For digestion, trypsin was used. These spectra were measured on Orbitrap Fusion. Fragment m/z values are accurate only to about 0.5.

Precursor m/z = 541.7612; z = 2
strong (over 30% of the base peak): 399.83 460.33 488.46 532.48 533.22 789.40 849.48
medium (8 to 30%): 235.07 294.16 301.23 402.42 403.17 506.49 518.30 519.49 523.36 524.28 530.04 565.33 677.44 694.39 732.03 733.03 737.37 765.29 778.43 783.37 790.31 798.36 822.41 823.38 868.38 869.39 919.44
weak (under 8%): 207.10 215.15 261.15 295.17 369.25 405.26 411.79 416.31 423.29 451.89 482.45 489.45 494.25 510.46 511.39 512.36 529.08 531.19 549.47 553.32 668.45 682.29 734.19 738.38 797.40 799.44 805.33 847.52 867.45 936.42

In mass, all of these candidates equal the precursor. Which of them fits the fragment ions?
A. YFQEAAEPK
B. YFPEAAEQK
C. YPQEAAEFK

Answer: C
Matched b and y ions by option: 3 for A, 3 for B and 13 for C.

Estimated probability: 99%
Peaks accounted for: y8++ 460.33, prec-H2O++ 532.48, b7+ 789.40, y2+ 294.16, y7+ 822.41, y6+ 694.39, y8+ 919.44, b7+ M+1 790.31, y5+ 565.33, y7+ M+1 823.38, b4+ 518.30, y7++ 411.79, b2+ 261.15, y7-NH3+ 805.33, y3+ 423.29, y3-H2O+ 405.26, y4+ 494.25, b8+ 936.42